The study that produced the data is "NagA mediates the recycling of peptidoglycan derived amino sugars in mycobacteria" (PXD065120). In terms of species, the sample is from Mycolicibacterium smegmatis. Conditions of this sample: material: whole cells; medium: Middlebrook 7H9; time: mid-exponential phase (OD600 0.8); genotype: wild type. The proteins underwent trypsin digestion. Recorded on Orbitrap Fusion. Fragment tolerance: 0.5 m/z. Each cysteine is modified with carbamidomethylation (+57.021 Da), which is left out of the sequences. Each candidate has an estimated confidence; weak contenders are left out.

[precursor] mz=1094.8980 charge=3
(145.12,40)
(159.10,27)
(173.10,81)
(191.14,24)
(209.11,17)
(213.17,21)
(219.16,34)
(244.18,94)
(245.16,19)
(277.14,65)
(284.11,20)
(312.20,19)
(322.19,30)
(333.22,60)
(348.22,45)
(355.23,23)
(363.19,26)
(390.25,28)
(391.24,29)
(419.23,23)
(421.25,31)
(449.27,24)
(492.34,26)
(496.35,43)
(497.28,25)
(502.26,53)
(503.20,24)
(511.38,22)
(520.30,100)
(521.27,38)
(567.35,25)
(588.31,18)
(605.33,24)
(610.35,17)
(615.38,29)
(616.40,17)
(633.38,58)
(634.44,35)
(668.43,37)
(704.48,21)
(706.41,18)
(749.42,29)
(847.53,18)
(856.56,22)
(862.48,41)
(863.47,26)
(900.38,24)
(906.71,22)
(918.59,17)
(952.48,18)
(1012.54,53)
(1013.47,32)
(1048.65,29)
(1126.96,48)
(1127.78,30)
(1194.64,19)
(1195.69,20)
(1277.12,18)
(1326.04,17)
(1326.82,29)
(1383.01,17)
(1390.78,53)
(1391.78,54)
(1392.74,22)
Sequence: TAAFEIVDALGTAPDVHALPVGNAGNITAYWK
Confidence: secure
Could also be: nothing close
Elemental formula: C150H228N38O45
Theoretical neutral mass: 3281.6721 Da
Organism: Mycolicibacterium smegmatis
Neutral mass: 3281.672 Da
Order taken from the database: T1-A2, V7-A9, G11-V16, H17-L19, P20-V21, G22-A24, G25-I27, W31-K32
Assignments: y_2 (333.22), y_3 (496.35), y_4 (567.35), y_4^2 (284.11), y_5 (668.43), y_8 (952.48), y_11 (1194.64), y_13 (1390.78), y_16^2 (856.56), y_22^2 (1126.96), y_26^2 (1326.04), b_2 (173.10), b_3 (244.18), b_4 (391.24), b_5 (520.30), b_6 (633.38), b_9 (918.59), b_5-18 (502.26), b_6-18 (615.38), a_2 (145.12), a_5 (492.34), a_6 (605.33), a_7 (704.48), b_8 or y_16-18^2 (847.53), W immonium (159.10), b_5-18 isotope (503.20), b_5 isotope (521.27), y_13 isotope (1391.78)